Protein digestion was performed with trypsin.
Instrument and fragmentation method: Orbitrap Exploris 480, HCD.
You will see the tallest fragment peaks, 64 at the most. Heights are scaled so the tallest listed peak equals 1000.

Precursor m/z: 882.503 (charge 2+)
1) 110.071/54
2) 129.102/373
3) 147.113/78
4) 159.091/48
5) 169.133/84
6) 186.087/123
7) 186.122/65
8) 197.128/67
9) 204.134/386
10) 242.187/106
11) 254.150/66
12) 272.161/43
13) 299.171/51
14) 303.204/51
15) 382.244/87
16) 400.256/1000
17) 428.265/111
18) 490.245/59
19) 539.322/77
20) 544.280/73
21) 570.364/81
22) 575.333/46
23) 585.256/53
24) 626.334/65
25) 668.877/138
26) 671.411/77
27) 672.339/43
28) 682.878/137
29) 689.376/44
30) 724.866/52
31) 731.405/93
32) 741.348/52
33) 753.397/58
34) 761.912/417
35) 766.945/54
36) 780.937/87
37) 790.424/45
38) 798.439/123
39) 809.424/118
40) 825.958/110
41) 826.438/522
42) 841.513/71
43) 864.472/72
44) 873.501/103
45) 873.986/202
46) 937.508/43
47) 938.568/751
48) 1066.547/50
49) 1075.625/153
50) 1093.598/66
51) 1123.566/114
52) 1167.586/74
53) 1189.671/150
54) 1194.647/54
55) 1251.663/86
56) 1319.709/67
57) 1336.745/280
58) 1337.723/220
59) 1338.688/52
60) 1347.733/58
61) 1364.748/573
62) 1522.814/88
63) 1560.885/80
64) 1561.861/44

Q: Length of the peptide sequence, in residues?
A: The peptide has 16 residues.

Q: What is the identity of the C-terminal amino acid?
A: Lysine [K].

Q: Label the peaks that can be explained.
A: [(147.113, "y1+"), (204.134, "y2+"), (303.204, "y3+"), (400.256, "y4+"), (570.364, "y6+"), (671.411, "y7+"), (841.513, "y9+"), (938.568, "y10+"), (1075.625, "y11+"), (1189.671, "y12+"), (1336.745, "y13+"), (668.877, "y13++"), (1522.814, "y14+"), (761.912, "y14++"), (825.958, "y15++"), (242.187, "b2+"), (428.265, "b3+"), (575.333, "b4+"), (689.376, "b5+"), (826.438, "b6+"), (1093.598, "b9+"), (1194.647, "b10+"), (1251.663, "b11+"), (626.334, "b11++"), (1364.748, "b12+"), (682.878, "b12++"), (731.405, "b13++"), (1560.885, "b14+"), (780.937, "b14++"), (129.102, "y1-H2O+"), (186.122, "y2-H2O+"), (382.244, "y4-H2O+"), (1319.709, "y13-NH3+"), (753.397, "y14-NH3++"), (1347.733, "b12-NH3+"), (798.439, "a6+"), (873.501, "parent-H2O++"), (873.986, "parent-NH3++"), (169.133, "internal-PV-CO"), (197.128, "internal-PV"), (254.150, "internal-PVG"), (272.161, "internal-GLT"), (539.322, "internal-PGLTGL"), (585.256, "internal-WFNH"), (110.071, "imm H"), (159.091, "imm W")]

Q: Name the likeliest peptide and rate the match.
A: LKWFNHPGLTGLPVGK
Match confidence: very strong
Also possible: none close